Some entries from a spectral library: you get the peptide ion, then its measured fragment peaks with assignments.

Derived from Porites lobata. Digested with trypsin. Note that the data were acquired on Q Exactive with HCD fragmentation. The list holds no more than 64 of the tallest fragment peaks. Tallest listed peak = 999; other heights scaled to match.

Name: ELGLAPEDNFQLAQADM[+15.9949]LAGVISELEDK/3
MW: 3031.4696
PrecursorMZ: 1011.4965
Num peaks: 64
210.025 188
215.139 122 a2+
225.123 132 b2-H2O+
235.119 184
242.113 280
243.134 151 b2+
254.150 127
260.124 197
262.140 215 y2+
300.155 213 b3+
314.171 128
334.106 211 internal-ADM[+15.9949]
339.202 147 internal-GLAP
345.213 282
367.234 319
371.193 249
373.171 159 y3-H2O+
373.208 228
385.245 161 a4+
391.182 216 y3+
395.229 345 b4-H2O+
413.239 196 b4+
456.283 234 a5+
466.267 187 b5-H2O+
484.277 409 b5+
504.267 325 y4+
506.297 284
550.336 272
603.241 114 internal-PEDNF
633.310 133 y5+
674.386 273
720.341 737 y6+
731.295 182 internal-PEDNFQ
827.359 133
833.425 686 y7+
844.378 177
872.486 268
873.492 350
882.419 127
898.395 116
915.421 152
932.492 139 y8+
959.522 284
960.522 376
989.515 999 y9+
1060.550 813 y10+
1114.512 160
1145.624 216
1146.626 307
1148.604 122
1173.639 185 y11+
1214.575 233 b11+
1229.541 168
1243.622 141
1245.682 150
1280.131 211
1321.675 111
1327.659 191 b12+
1398.684 128 b13+
1399.694 136 b13+ iso1
1435.693 173 y13+
1456.779 138
1457.791 178
1506.732 133 y14+
Probability correct: 0.99

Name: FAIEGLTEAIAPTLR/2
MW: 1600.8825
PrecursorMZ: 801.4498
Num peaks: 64
120.081 999 immonium F
129.102 249
130.065 190
130.086 132
136.076 820
143.118 210
147.113 230
155.081 141
159.092 303
171.112 145
173.128 119
175.119 291 y1+
178.053 348
185.128 122
185.165 110
186.087 287
187.108 140
191.118 145 a2+
197.129 117
199.181 125
201.124 153
210.025 430
211.144 171
213.160 126
215.139 173
219.113 589 b2+
226.119 104
228.134 124
229.118 133
235.108 104
243.134 248
244.093 110
249.160 106
263.102 171
263.139 106
269.139 135
270.124 125
285.156 134
287.150 170
297.135 115
300.155 196 internal-IEG
311.139 102
332.197 188 b3+
486.303 473 y4+
502.209 101
510.293 138
518.261 107 b5+
552.259 318
557.341 624 y5+
635.356 136
670.423 302 y6+
741.462 409 y7+
792.388 188
792.890 213
795.423 213
870.503 270 y8+
924.468 187
971.552 666 y9+
1002.557 165
1037.557 143
1084.639 149 y10+
1141.659 347 y11+
1270.703 304 y12+
1287.647 130
Probability correct: 0.99

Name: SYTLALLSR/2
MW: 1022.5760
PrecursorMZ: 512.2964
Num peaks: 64
72.081 110
74.061 56 immonium T
84.045 70
84.081 29
85.943 19
86.097 355 immonium L/I
87.056 41
97.394 18
102.055 23
104.053 33
120.081 104
129.102 50
130.065 16
136.076 192 immonium Y
142.123 24
143.118 46
147.113 40
148.060 30
159.092 30
169.133 62
171.113 19
175.119 101 y1+
178.086 48
183.113 16 internal-LS-H2O
185.128 31 internal-LA
186.124 32
187.144 201 internal-TL-CO
197.128 74 internal-TL-H2O
201.123 32 internal-LS
204.086 21
210.025 18
215.139 90 internal-TL
219.098 21
223.108 999 a2+
245.124 29 y2-NH3+
251.068 16
251.102 237 b2+
262.151 92 y2+
265.118 28 internal-YT
268.165 36 internal-TLA-H2O
286.176 47 internal-TLA
298.213 17 internal-LAL
306.145 33
334.139 162 b3-H2O+
338.150 31
352.150 105 b3+
358.210 22 y3-NH3+
375.235 125 y3+
378.242 41 y7-H2O++
399.260 16 internal-TLAL
419.229 65
447.224 34 b4-H2O+
454.723 20
459.774 33 y8-H2O++
488.319 209 y4+
503.289 24 p-H2O++
518.261 31 b5-H2O+
559.356 481 y5+
672.440 237 y6+
694.375 18
755.476 17 y7-H2O+
773.488 392 y7+
783.468 17
807.465 22
Probability correct: 0.99